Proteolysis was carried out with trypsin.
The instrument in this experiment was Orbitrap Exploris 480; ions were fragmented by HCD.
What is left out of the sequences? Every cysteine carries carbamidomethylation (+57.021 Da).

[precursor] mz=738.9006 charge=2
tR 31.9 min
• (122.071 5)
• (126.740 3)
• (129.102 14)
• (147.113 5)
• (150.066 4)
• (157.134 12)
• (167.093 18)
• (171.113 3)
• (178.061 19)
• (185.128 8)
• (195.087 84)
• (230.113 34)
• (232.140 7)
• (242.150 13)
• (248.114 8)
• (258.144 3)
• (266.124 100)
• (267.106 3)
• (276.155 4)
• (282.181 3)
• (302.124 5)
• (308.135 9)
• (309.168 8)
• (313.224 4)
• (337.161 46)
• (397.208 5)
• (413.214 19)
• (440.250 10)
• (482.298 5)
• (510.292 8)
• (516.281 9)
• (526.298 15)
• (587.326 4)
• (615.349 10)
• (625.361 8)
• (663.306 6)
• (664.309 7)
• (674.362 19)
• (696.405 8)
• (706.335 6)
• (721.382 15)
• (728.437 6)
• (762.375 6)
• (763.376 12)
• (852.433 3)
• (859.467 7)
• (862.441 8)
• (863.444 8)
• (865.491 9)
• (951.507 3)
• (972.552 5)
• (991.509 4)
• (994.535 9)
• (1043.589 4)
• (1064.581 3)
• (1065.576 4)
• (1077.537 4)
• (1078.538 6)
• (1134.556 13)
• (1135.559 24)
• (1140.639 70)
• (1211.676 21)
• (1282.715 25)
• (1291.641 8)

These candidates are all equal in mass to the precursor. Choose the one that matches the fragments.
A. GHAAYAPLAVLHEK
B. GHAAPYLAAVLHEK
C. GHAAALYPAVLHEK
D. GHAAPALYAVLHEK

Answer: D
A count of matched b and y ions gives 15 for A, 16 for B, 15 for C and 18 for D.

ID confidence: confident
Fragment ions: {"y1": 147.113, "y2": 276.155, "y3": 413.214, "y4": 526.298, "y5": 625.361, "y6": 696.405, "y7": 859.467, "y8": 972.552, "y9": 1043.589, "y10": 1140.639, "y11": 1211.676, "y12": 1282.715, "b2": 195.087, "b3": 266.124, "b4": 337.161, "b9": 852.433, "b10": 951.507, "b11": 1064.581, "y1-H2O": 129.102, "y2-H2O": 258.144, "b3-H2O": 248.114, "a2": 167.093, "a4": 309.168, "int AL-CO": 157.134, "int AV": 171.113, "int AL": 185.128, "int PAL": 282.181, "int PALYA": 516.281, "int PALYAV": 615.349, "b11 13C": 1065.576}